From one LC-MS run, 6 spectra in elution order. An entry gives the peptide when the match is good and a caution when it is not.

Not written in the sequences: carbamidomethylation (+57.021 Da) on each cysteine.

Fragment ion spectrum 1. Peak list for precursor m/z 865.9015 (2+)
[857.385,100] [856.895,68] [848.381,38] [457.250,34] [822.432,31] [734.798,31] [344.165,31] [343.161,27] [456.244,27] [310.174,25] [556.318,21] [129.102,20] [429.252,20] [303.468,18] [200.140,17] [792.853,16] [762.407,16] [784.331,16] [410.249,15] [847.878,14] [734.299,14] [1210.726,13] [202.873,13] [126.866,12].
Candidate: unknown

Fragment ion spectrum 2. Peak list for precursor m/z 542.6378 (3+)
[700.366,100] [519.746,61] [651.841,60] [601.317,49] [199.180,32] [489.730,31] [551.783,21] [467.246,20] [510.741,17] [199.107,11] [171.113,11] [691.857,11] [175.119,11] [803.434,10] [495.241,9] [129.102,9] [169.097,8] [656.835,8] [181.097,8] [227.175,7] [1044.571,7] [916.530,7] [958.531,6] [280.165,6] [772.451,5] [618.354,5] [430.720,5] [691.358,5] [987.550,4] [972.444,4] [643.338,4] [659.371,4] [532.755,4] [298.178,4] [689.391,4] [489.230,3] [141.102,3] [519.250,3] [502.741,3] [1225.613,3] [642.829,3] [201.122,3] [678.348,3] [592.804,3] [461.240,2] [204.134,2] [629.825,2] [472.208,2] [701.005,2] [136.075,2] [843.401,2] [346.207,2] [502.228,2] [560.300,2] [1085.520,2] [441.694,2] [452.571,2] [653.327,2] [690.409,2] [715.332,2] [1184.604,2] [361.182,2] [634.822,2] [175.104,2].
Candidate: unknown

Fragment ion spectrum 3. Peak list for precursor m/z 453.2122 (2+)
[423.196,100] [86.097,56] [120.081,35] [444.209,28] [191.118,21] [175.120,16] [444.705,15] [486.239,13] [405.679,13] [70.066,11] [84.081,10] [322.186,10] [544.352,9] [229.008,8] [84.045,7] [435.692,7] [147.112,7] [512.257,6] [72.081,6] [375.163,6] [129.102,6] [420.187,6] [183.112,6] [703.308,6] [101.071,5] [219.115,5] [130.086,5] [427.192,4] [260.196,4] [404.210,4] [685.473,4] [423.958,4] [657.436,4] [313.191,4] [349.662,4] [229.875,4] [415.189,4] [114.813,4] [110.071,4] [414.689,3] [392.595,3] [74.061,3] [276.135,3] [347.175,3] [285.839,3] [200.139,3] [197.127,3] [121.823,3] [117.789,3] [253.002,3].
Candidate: unassigned

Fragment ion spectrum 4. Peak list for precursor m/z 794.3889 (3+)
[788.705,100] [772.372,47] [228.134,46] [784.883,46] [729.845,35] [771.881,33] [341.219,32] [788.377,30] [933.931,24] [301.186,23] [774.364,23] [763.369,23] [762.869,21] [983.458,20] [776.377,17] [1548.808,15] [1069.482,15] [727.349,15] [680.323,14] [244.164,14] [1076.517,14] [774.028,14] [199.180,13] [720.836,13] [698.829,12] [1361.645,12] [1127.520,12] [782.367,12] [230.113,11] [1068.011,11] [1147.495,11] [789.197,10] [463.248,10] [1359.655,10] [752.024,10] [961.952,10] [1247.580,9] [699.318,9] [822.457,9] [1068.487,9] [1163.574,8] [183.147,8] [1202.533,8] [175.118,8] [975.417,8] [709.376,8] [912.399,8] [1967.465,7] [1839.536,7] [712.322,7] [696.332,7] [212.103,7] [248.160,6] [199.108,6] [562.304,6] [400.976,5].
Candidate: unassigned

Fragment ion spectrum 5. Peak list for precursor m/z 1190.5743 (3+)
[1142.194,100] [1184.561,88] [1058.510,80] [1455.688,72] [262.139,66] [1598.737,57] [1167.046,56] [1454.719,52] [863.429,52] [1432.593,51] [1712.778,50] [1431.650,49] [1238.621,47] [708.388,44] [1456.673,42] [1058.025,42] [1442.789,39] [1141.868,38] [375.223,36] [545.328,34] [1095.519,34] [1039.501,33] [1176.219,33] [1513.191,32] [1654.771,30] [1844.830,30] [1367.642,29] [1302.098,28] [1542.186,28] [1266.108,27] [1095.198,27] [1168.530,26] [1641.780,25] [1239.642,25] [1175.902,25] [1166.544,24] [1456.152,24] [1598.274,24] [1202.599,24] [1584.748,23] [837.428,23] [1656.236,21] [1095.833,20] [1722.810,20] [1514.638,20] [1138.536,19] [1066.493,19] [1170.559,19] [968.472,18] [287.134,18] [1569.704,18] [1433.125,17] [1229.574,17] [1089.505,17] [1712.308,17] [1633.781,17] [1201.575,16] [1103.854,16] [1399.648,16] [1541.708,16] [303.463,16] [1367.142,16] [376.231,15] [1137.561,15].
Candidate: not identified

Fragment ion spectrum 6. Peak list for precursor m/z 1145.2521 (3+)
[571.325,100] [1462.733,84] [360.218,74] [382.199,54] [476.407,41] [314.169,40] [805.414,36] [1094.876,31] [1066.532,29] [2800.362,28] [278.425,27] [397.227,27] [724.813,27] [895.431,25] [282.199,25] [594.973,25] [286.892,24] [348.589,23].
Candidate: not identified

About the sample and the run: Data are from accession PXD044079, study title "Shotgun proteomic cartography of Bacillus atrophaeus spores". This one is from Bacillus atrophaeus ATCC 9372. Experimental condition: strain: ATCC 9372; material: spores; extract: SDS-PAGE single band, trypsin digest. Proteolysis was carried out with trypsin. Measured on Q Exactive HF.